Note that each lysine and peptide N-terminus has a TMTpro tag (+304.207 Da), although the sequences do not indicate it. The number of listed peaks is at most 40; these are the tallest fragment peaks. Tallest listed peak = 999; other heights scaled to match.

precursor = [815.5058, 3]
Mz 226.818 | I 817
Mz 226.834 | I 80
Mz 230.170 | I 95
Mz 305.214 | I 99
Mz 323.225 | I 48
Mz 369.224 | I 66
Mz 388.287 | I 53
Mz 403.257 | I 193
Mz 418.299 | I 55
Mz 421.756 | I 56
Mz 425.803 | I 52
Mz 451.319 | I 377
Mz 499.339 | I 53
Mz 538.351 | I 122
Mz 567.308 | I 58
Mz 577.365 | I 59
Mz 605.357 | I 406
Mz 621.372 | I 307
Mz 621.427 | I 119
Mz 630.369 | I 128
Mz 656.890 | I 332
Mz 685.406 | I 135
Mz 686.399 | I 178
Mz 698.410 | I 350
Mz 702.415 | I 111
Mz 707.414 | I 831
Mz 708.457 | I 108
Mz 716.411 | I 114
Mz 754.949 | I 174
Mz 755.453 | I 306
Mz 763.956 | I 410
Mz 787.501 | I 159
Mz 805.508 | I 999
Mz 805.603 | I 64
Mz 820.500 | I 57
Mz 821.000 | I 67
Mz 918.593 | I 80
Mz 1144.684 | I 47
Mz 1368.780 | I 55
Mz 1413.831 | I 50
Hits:
- KLFEDATLIPSGLK [0.99]
Modifications: only the fixed ones; Calculated monoisotopic mass: 2443.4872 Da; Precursor mass error: +3.4 ppm; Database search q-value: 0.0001; Neutral mass: 2443.496 Da
Peak assignments: whole tag at 305.214; y5++ at 403.257; b2++ at 425.803; y1 at 451.319; b3++ at 499.339; b5++ at 621.372; y3 at 621.427; b6++ at 656.890; b7-H2O++ at 698.410; b7++ at 707.414; y4 at 708.457; b8-H2O++ at 754.949; b8-H2O++ 13C at 755.453; b8++ at 763.956; y5-H2O at 787.501; y5 at 805.508; b9++ at 820.500; b9++ 13C at 821.000; y6 at 918.593; b7 at 1413.831

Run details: Digestion: trypsin. These spectra were measured on Orbitrap Fusion Lumos.